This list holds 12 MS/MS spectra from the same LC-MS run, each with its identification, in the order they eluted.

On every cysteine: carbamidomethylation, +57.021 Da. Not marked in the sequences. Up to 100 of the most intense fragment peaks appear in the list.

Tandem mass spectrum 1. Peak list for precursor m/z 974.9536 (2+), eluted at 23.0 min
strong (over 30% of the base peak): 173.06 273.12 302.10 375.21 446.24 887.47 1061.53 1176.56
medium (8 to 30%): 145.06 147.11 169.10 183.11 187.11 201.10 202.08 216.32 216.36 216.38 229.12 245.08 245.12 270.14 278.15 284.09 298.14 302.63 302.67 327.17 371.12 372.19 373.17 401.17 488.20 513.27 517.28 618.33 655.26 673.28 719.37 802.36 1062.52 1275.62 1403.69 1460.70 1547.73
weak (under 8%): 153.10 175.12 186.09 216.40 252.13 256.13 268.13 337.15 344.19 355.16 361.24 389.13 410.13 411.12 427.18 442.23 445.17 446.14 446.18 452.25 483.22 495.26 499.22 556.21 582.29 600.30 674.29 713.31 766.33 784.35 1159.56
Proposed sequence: GDEVSGGAVDSSPATTAAPMK via the M+1 peak
Probability: 99%
Alternatives: -
Mods: none | Molecular formula: C79H130N22O33S | From protein: Zinc finger MYM type protein 3 (EmuJ_000173200, A0A087VZQ0)
Explained peaks: 375.21: y3, 302.10: b3, 173.06: b2, 1176.56: y12, 887.47: y9, 446.24: y4, 1061.53: y11, 273.12: internal SGGA, 1275.62: y13, 147.11: y1, 1460.70: y16, 618.33: y6, 673.28: b8, 1547.73: y17, 719.37: y7, 517.28: y5, 278.15: y2, 145.06: a2, 229.12: internal EV, 245.08: internal DE, 655.26: b8-H2O, 270.14: internal PAT, 513.27: internal PATTAA, 401.17: b4, 202.08: internal SGG, 1403.69: y15, 169.10: internal PA, 373.17: a4, 488.20: b5, 284.09: b3-H2O, 187.11: internal VS, 186.09: internal GGA, 256.13: internal SPA, 252.13: internal PAT-H2O, 442.23: internal PATTA

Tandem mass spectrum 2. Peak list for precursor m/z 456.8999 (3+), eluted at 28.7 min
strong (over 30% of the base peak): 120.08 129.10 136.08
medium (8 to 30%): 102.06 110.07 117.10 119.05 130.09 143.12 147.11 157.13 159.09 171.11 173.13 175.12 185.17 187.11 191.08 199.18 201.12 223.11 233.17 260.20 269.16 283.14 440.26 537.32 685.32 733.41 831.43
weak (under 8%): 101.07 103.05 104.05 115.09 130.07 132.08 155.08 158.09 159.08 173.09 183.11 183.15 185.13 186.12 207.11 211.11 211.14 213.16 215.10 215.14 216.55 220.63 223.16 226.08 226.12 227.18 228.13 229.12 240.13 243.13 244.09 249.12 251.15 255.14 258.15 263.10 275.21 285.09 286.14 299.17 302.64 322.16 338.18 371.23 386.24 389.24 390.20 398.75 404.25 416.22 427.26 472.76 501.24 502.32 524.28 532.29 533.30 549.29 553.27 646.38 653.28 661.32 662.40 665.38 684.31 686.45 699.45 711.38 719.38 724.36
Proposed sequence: YWDGLSLEEKK via the M+1 peak
Probability: 90%
Alternatives: -
Mods: none | Molecular formula: C63H94N14O20 | From protein: UDP-N-acetylglucosamine diphosphorylase (EmuJ_000774100, A0A068Y6L6)
Explained peaks: 136.08: immonium Y, 129.10: y1-H2O, 147.11: y1, 130.09: y1-NH3, 159.09: immonium W, 102.06: immonium E, 733.41: y6, 286.14: internal DGL, 322.16: a2, 275.21: y2, 258.15: y4-H2O^2+, 533.30: y4, 646.38: y5, 371.23: internal GLSL, 386.24: y3-H2O, 404.25: y3

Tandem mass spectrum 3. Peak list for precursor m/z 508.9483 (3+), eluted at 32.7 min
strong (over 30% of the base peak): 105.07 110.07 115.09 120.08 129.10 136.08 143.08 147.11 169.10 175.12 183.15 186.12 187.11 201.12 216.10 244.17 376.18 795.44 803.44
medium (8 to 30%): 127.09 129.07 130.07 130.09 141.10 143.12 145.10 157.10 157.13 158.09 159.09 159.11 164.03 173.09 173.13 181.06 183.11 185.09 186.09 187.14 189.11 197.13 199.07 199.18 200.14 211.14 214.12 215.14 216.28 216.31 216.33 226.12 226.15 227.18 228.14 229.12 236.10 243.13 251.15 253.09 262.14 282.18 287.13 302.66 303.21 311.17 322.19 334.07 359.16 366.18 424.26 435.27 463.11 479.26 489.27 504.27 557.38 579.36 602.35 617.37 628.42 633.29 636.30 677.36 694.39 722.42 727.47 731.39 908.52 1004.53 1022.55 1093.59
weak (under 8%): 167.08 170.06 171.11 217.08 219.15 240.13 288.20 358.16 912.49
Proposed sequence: SQITANLTDYLKR via the M+2 peak
Probability: 99%
Alternatives: -
Mods: none | Molecular formula: C66H111N19O22 | From protein: Protein FAM98A (EmuJ_000433700, A0A068Y4J4)
Explained peaks: 175.12: y1, 216.10: b2, 795.44: y6, 136.08: immonium Y, 579.36: y4, 694.39: y5, 908.52: y7, 200.14: y3-NH3^2+, 1022.55: y8, 199.07: b2-NH3, 1093.59: y9, 158.09: y1-NH3, 677.36: y5-NH3, 311.17: b3-H2O, 303.21: y2

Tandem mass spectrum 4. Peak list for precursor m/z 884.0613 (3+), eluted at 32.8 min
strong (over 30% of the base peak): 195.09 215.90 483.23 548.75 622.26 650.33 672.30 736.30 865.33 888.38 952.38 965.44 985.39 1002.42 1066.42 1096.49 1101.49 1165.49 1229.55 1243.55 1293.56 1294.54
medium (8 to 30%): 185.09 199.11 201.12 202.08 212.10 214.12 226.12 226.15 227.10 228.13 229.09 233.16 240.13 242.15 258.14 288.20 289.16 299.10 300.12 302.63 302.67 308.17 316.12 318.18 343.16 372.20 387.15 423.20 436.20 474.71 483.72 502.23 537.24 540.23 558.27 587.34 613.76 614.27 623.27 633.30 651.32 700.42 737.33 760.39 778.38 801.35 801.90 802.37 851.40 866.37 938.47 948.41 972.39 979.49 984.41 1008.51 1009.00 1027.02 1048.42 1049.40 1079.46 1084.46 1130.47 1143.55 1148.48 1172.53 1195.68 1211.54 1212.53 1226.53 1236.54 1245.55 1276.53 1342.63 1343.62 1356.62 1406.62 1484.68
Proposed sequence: GHLDNISNNMFIGAVNSENGEM(ox)NR via the M+1 peak
Probability: 99%
Alternatives: -
Mods: oxidation on M22 | Molecular formula: C107H169N35O40S2 | From protein: Aconitate hydratase, mitochondrial (EmuJ_000158800, A0A087VZY6)
Explained peaks: 1066.42: y9, 1002.42: y9-CH4SO, 1096.49: b10, 1229.55: y12-CH4SO, 1293.56: y12, 965.44: b9, 1243.55: b11, 650.33: b6, 888.38: y8-CH4SO, 952.38: y8, 736.30: y6, 672.30: y6-CH4SO, 622.26: y5, 483.23: b9^2+, 1101.49: y10-CH4SO, 865.33: y7, 195.09: b2, 548.75: b10^2+, 1165.49: y10, 1049.40: y9-NH3, 801.35: y7-CH4SO, 436.20: y3, 537.24: b5, 202.08: internal SN, 1079.46: b10-NH3, 558.27: y5-CH4SO, 289.16: y2, 1342.63: y13-CH4SO, 1276.53: y12-NH3, 229.09: internal NN, 1226.53: b11-NH3, 316.12: internal SNN, 1406.62: y13, 214.12: internal VN, 948.41: b9-NH3, 308.17: b3, 851.40: b8, 212.10: b4^2+, 1356.62: b12, 201.12: internal IS, 372.20: y3-CH4SO, 1148.48: y10-NH3, 1484.68: b14, 242.15: internal IGA, 1172.53: y11-CH4SO, 1048.42: y9-H2O, 423.20: b4, 540.23: b10-NH3^2+, 613.76: b11-NH3^2+, 318.18: internal FIG, 1236.54: y11, 228.13: internal NI, 633.30: b6-NH3, 474.71: b9-NH3^2+, 343.16: internal LDN, 302.63: y5-H2O^2+

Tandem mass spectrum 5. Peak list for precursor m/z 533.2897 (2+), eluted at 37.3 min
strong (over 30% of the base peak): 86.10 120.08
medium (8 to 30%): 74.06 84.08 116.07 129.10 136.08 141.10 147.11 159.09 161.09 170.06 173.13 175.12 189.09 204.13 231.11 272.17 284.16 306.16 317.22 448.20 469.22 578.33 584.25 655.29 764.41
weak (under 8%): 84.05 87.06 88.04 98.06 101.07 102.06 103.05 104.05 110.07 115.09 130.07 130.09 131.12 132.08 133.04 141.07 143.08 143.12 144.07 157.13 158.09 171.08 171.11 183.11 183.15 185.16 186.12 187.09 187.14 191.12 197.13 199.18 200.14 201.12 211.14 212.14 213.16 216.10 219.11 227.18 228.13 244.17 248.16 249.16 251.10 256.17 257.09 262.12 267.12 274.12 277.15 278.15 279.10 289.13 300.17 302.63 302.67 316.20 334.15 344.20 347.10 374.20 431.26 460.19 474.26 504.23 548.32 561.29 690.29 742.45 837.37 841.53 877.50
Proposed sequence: TSLWFNIGK
Probability: 99%
Alternatives: -
Mods: none | Molecular formula: C51H76N12O13 | From protein: Apoptosis inducing factor 1 mitochondrial (EmuJ_000069410, A0A087VXF2) | Termini: one end was not made by the enzyme
Explained peaks: 86.10: immonium L/I, 120.08: immonium F, 159.09: immonium W, 129.10: y1-H2O, 161.09: a2, 578.33: y5, 84.08: immonium K-NH3, 189.09: b2, 764.41: y6, 147.11: y1, 204.13: y2, 74.06: a1, 306.16: internal WF-CO, 448.20: internal WFN, 317.22: y3, 284.16: b3-H2O, 173.13: internal SL-CO, 201.12: internal SL, 262.12: internal FN, 171.08: b2-H2O, 130.09: y1-NH3, 431.26: y4, 300.17: internal LW, 334.15: internal WF, 87.06: immonium N, 474.26: y8-NH3^2+, 143.12: internal IG-CO, 200.14: internal NI-CO, 228.13: internal NI, 186.12: y2-H2O, 374.20: y6-NH3^2+, 171.11: internal IG, 183.11: internal SL-H2O, 877.50: y7

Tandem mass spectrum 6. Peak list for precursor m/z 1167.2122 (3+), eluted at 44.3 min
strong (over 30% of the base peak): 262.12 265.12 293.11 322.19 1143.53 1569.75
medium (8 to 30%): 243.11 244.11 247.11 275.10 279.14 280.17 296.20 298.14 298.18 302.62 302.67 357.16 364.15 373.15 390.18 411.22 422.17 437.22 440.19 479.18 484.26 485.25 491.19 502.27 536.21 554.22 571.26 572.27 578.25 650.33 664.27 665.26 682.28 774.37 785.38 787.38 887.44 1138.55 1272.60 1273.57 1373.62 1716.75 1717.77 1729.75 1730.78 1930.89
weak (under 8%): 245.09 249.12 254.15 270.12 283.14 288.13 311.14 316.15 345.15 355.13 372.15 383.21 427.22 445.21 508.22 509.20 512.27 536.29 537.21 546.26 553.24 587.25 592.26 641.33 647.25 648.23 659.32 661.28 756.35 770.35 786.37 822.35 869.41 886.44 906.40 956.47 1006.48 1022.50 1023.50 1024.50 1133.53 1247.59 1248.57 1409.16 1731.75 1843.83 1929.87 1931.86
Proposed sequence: EYFNQPVVDTFDISICPVTEPCVHNVDFR via the M+2 peak
Probability: 99%
Alternatives: -
Mods: only the fixed ones | Molecular formula: C156H229N39O49S2 | From protein: type I protein arginine methyltransferase (EmuJ_000421400, A0A068XXP5)
Explained peaks: 322.19: y2, 1143.53: y9, 265.12: a2, 262.12: internal FN, 293.11: b2, 1569.75: y13, 787.38: y6, 411.22: internal PVVD, 243.11: internal NQ, 1373.62: y11, 650.33: y5, 665.26: b5-NH3, 357.16: internal CPV, 422.17: b3-H2O, 479.18: internal DTFD, 682.28: b5, 390.18: internal FNQ, 1729.75: y14, 554.22: b4, 1272.60: y10, 296.20: internal PVV, 887.44: y7 isotope, 364.15: internal DTF, 664.27: b5-H2O, 440.19: b3, 275.10: b2-H2O, 536.21: b4-H2O, 572.27: y9^2+, 280.17: internal PVT-H2O, 1930.89: y16 isotope, 437.22: y3, 298.18: internal PVT, 785.38: y13^2+, 298.14: internal VDT-H2O, 512.27: internal PVVDT, 886.44: y7, 283.14: internal YF-CO, 1929.87: y16, 553.24: internal YFNQ, 311.14: internal YF, 869.41: y7-NH3, 536.29: y4, 316.15: internal VDT, 249.12: internal TF, 537.21: b4-NH3, 770.35: y6-NH3

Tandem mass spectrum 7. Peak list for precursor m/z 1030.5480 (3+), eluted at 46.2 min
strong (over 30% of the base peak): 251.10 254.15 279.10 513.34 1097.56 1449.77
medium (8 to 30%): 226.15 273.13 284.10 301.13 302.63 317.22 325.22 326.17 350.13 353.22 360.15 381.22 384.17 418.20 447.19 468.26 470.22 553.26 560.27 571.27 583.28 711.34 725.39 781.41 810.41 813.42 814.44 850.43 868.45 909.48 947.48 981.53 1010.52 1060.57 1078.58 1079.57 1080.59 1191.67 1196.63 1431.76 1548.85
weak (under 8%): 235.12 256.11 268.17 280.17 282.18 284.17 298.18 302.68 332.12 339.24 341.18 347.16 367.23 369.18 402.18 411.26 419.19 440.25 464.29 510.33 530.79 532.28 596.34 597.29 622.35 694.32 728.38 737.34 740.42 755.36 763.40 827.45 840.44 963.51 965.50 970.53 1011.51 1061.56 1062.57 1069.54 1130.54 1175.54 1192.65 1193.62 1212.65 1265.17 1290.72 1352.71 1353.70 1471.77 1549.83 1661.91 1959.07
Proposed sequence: DYAPLPGVSETPSIIVPGVVSTVVQDSPHK via the M+1 peak
Probability: 99%
Alternatives: -
Mods: none | Molecular formula: C139H222N34O45 | From protein: Splicing factor U2AF subunit (A0A068Y9C9)
Explained peaks: 1449.77: y14, 279.10: b2, 254.15: internal PGV, 1097.56: y10, 251.10: a2, 810.41: y7, 350.13: b3, 725.39: y14^2+, 447.19: b4, 1196.63: y11, 353.22: internal VPGV, 571.27: internal PGVSET, 560.27: b5, 1010.52: y9, 381.22: y3, 711.34: y6, 468.26: y4, 909.48: y8, 1548.85: y15, 583.28: y5, 813.42: b8, 470.22: internal PGVSE, 1431.76: y14-H2O, 464.29: internal PLPGV, 341.18: internal PGVS, 1352.71: y13, 268.17: internal LPG, 280.17: internal PSI-H2O, 298.18: internal PSI, 510.33: internal PSIIV, 411.26: internal PSII, 284.17: y2, 1265.17: y25^2+, 1661.91: y16, 367.23: internal LPGV, 532.28: a5, 235.12: internal PH, 282.18: internal APL, 419.19: a4, 1471.77: b29^2+, 1130.54: b11, 694.32: y6-NH3, 332.12: b3-H2O, 440.25: internal PGVVS

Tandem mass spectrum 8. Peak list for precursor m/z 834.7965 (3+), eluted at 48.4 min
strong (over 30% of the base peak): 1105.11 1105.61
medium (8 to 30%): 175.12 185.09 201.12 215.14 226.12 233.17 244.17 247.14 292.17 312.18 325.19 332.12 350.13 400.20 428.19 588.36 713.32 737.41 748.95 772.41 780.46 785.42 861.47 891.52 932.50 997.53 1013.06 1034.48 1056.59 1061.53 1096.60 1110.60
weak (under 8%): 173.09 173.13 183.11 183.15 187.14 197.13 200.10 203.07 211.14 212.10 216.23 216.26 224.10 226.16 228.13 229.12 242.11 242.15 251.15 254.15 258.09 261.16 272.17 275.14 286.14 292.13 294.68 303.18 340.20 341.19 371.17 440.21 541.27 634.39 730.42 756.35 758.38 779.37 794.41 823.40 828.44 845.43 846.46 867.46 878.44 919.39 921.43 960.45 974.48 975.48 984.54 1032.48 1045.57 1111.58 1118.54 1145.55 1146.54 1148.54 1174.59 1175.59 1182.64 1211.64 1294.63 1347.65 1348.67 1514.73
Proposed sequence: YKPSGWLGDLLAGQVVLDLSGRR via the M+2 peak
Probability: 90%
Alternatives: -
Mods: none | Molecular formula: C113H182N32O32 | From protein: Expressed conserved protein (EmuJ_000470500, A0A068Y2Z9)
Explained peaks: 1105.61: y21^2+ isotope, 1105.11: y21^2+, 175.12: y1, 891.52: y17^2+, 748.95: y14^2+, 588.36: y5, 1056.59: y20^2+, 1013.06: y19^2+, 292.17: b2, 428.19: internal PSGW, 1096.60: y21-NH3^2+, 275.14: b2-NH3, 242.11: internal PSG, 984.54: y18^2+, 286.14: internal LGD, 294.68: y5^2+, 242.15: internal LAG, 828.44: precursor-NH3^3+, 224.10: internal PSG-H2O, 1182.64: y11-NH3

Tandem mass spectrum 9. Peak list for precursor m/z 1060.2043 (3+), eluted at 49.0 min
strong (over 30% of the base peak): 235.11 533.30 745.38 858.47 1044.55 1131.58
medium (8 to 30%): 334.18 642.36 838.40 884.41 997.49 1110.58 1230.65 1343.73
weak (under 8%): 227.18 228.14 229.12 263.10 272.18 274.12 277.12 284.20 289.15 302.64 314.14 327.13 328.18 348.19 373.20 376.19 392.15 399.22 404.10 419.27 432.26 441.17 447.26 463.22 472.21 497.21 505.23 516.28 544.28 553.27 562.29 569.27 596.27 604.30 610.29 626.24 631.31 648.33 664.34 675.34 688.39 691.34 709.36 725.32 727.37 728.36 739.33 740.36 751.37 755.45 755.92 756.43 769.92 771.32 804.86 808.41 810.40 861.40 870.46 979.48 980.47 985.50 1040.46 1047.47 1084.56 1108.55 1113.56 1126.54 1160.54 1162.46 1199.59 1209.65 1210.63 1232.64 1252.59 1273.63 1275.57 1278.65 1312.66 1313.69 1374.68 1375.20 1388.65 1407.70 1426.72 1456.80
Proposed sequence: YAVLDFEPDNNKSDLLLVSWIPDTASVR via the M+1 peak
Probability: 90%
Alternatives: -
Mods: none | Molecular formula: C144H221N35O46 | From protein: Actin depolymerizing factor (EmuJ_000528900, A0A068Y6T7)
Explained peaks: 745.38: y7, 1131.58: y10, 533.30: y5, 858.47: y8, 235.11: b2, 1044.55: y9, 1230.65: y11, 334.18: b3, 1343.73: y12, 838.40: b7, 328.18: internal VLD, 274.12: internal SW, 569.27: internal PDNNK, 728.36: y7-NH3, 562.29: b5, 277.12: internal FE, 227.18: internal LL, 373.20: y7^2+, 447.26: b4, 229.12: internal LD, 505.23: internal LDFE, 648.33: y6, 392.15: internal DFE, 709.36: b6, 516.28: y5-NH3, 376.19: internal LDF, 432.26: y4, 544.28: b5-H2O, 861.40: b15^2+, 263.10: internal DF, 327.13: internal PDN, 419.27: a4, 314.14: internal PDT, 399.22: internal AVLD, 1113.56: y10-H2O, 472.21: internal PDTAS, 804.86: b14^2+, 810.40: a7, 441.17: internal PDNN, 1388.65: b12-H2O, 631.31: y6-NH3, 691.34: b6-H2O

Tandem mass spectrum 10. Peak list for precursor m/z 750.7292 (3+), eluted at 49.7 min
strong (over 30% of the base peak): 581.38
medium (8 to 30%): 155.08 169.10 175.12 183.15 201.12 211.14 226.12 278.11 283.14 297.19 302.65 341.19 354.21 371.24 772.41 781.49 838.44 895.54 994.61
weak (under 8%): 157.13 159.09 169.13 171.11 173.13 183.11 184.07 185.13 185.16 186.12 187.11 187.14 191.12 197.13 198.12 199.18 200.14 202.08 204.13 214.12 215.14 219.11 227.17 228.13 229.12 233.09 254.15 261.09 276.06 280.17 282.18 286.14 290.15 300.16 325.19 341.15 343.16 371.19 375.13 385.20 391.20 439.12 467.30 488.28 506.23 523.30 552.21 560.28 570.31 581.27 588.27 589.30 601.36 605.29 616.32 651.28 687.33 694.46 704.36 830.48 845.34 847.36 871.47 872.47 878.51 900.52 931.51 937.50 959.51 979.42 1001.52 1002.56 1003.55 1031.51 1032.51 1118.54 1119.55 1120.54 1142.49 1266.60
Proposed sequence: YNIDVVCDYIVNSIPIPVR via the M+1 peak
Probability: 99%
Alternatives: -
Mods: only the fixed ones | Molecular formula: C102H161N25O30S | From protein: protein-synthesizing GTPase (EmuJ_000490900, A0A068XYW2)
Explained peaks: 581.38: y5, 175.12: y1, 371.24: y3, 278.11: b2, 354.21: y3-NH3, 895.54: y8, 994.61: y9, 781.49: y7, 605.29: b5, 694.46: y6, 506.23: b4, 704.36: b6, 979.42: b8, 1142.49: b9, 872.47: y15^2+, 552.21: internal CDYI, 261.09: b2-NH3, 588.27: b5-NH3, 687.33: b6-NH3, 375.13: internal VCD, 343.16: internal NID, 391.20: b3, 186.12: y3^2+, 847.36: b7-NH3, 467.30: y4-NH3, 878.51: y8-NH3

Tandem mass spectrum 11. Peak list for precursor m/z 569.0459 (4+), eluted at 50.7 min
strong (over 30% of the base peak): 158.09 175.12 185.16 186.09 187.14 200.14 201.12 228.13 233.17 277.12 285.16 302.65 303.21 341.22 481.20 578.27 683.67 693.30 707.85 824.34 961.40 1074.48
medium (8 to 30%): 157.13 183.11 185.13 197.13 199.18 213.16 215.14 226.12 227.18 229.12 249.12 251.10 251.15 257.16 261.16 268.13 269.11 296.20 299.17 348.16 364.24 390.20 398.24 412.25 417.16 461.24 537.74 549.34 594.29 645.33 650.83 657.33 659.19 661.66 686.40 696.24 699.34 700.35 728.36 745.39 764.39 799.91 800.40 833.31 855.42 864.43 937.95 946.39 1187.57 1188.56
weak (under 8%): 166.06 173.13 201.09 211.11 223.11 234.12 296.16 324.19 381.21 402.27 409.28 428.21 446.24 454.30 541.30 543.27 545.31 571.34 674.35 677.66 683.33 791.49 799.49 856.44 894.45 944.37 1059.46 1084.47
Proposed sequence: NAVLFEAINLIIHMDCDRK via the M+1 peak
Probability: 99%
Alternatives: -
Mods: only the fixed ones | Molecular formula: C99H162N28O29S2 | From protein: AP-2 complex subunit alpha (EmuJ_001050200, A0A068YKU8)
Explained peaks: 961.40: y7, 285.16: b3, 158.09: a2, 1074.48: y8, 186.09: b2, 228.13: internal IN, 824.34: y6, 341.22: internal INL, 481.20: y7^2+, 200.14: internal IN-CO, 233.17: internal LF-CO, 277.12: internal FE, 578.27: y4, 707.85: y11^2+, 303.21: y2, 185.16: internal VL-CO, 693.30: y5, 537.74: y8^2+, 249.12: internal FE-CO, 199.18: internal LI-CO, 299.17: internal AIN, 1187.57: y9, 594.29: y9^2+, 261.16: internal LF, 348.16: internal FEA, 213.16: internal VL, 650.83: y10^2+, 157.13: internal AI-CO, 398.24: b4, 799.91: y13^2+, 251.15: internal IH, 412.25: internal AINL, 227.18: internal LI, 699.34: y11-NH3^2+, 864.43: y14^2+, 185.13: internal AI, 657.33: b6-NH3, 855.42: y14-H2O^2+, 461.24: internal LFEA, 764.39: y12^2+, 728.36: b7-NH3, 390.20: internal LFE, 268.13: b3-NH3, 257.16: a3, 364.24: internal IIH, 745.39: b7, 269.11: internal HM, 674.35: b6, 545.31: b5, 454.30: internal INLI, 944.37: y7-NH3, 428.21: internal EAIN, 381.21: b4-NH3, 201.09: internal EA

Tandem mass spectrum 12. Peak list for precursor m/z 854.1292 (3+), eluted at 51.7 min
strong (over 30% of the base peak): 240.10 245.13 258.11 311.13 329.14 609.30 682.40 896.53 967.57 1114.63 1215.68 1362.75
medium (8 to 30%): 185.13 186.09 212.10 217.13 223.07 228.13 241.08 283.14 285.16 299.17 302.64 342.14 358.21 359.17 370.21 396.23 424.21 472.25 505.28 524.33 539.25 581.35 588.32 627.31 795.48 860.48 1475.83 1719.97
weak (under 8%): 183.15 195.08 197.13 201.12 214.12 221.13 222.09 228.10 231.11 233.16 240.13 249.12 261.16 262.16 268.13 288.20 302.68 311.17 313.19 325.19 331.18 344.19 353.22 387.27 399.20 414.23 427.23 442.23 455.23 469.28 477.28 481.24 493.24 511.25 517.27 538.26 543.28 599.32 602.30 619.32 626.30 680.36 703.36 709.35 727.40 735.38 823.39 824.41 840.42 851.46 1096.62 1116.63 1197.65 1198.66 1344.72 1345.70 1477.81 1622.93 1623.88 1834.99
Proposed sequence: EQALNAVNPFLFTFATLTGHVIR via the M+1 peak
Probability: 98%
Alternatives: -
Mods: none | Molecular formula: C119H183N31O32 | From protein: Leucyl aminopeptidase (EmuJ_001031700, A0A068YKA7)
Explained peaks: 311.13: b3-H2O, 240.10: b2-H2O, 1362.75: y12, 967.57: y9, 1215.68: y11, 1114.63: y10, 896.53: y8, 682.40: y6, 258.11: b2, 609.30: b6-H2O, 329.14: b3, 245.13: internal PF, 299.17: internal ALN, 217.13: internal PF-CO, 358.21: internal PFL, 795.48: y7, 581.35: y5, 212.10: internal NP, 359.17: internal NPF, 285.16: internal NAV, 1475.83: y13, 1719.97: y15, 860.48: y15^2+, 186.09: internal NA, 539.25: b5-NH3, 228.13: internal LN, 472.25: internal NPFL, 370.21: internal ALNA, 185.13: internal AL, 505.28: internal PFLF, 627.31: b6, 241.08: b2-NH3, 524.33: y4, 387.27: y3, 214.12: internal VN, 288.20: y2, 261.16: internal FL, 538.26: b5-H2O, 840.42: b8, 221.13: internal FT-CO, 249.12: internal FT, 399.20: internal NAVN, 1198.66: y11-NH3, 233.16: internal FL-CO, 427.23: internal QALN, 823.39: b8-NH3, 313.19: internal QAL, 231.11: internal FT-H2O, 709.35: b7-NH3, 442.23: b4, 311.17: internal VNP, 1096.62: y10-H2O, 414.23: a4

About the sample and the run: The sample was taken from Echinococcus multilocularis. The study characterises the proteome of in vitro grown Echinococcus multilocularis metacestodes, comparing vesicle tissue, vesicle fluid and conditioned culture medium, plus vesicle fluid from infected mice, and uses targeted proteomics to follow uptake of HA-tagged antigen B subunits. Conditions of this sample: material: metacestode vesicle tissue; method: nanoLC C18, Q Exactive, data-dependent label-free. The protease here was trypsin. How were the ions fragmented? By HCD.